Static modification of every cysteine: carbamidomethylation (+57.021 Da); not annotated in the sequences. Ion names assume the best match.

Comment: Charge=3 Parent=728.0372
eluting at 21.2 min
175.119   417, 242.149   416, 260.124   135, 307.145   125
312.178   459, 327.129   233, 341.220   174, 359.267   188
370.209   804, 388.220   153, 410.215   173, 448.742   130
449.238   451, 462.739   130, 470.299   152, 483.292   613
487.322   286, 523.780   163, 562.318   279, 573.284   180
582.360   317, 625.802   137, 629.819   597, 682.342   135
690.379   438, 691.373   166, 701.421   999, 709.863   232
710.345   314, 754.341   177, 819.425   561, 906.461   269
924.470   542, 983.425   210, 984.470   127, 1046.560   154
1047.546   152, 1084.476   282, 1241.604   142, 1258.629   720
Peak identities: y1 +R 175.119; y2 +H 312.178; y3 +H 449.238; y4 +L 562.318; y5 +Q 690.379; y6 +E 819.425; y8 +NL 1046.560; y8^2+ 523.780; y10 +PD 1258.629; y10^2+ 629.819; b4 410.215; b5 +Y 573.284; b6 +H 710.345; b8 +TI 924.470; b8^2+ 462.739; b11^2+ +PDN 625.802; b12^2+ +L 682.342; y10-17 1241.604; b8-18 906.461; int(QL) 242.149; int(PDN) 327.129
Top candidate: SKGHYHTIPDNLEQLHHR
Chance of being right: 99%
Alternative assignments: -
Modifications: none
Elemental formula: C95H144N32O28
Precursor mass error: +3.2 ppm
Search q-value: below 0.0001

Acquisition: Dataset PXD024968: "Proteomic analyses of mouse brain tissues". Sample organism: Mus musculus. The digest was prepared with trypsin. Which instrument and fragmentation? Q Exactive HF and HCD.